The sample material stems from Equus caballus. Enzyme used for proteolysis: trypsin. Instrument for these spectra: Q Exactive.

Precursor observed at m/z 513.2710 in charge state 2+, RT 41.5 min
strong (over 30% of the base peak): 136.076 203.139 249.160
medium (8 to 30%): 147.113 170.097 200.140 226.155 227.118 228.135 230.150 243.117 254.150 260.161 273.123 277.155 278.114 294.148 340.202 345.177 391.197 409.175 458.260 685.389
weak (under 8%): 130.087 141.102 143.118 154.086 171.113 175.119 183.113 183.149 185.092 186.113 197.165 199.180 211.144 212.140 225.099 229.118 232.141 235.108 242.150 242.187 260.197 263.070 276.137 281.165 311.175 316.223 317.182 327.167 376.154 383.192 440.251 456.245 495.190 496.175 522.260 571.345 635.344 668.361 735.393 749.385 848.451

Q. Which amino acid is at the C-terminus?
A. It is lysine (K).

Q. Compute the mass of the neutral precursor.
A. 1024.527 Da, calculated as (m/z − 1.00728) × 2.

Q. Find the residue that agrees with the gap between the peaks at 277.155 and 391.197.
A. The gap equals 114.042 and corresponds to asparagine (N), which has a residue mass of 114.043.

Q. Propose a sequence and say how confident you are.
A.
#1 IYNILDM[Oxidation]K (confident)

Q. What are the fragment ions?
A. 130.087 = y1-NH3; 136.076 = imm Y; 147.113 = y1; 230.150 = y2-CH4SO; 249.160 = a2; 276.137 = y2-H2O; 277.155 = b2; 294.148 = y2; 345.177 = y3-CH4SO; 376.154 = int LDM[Oxidation]; 391.197 = b3; 409.175 = y3; 456.245 = int NILD; 458.260 = y4-CH4SO; 522.260 = y4; 571.345 = y5-CH4SO; 635.344 = y5; 685.389 = y6-CH4SO; 749.385 = y6; 848.451 = y7-CH4SO

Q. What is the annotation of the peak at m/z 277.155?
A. The peak at m/z 277.155 is the ion b2, which here means the first 2 residues (IY), charge 1+.

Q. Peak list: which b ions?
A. b2 and b3.

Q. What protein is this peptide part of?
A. C4a anaphylatoxin (LOC100059239, A0A9L0R7H5), residues 1383 to 1390.

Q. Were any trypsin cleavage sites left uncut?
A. No.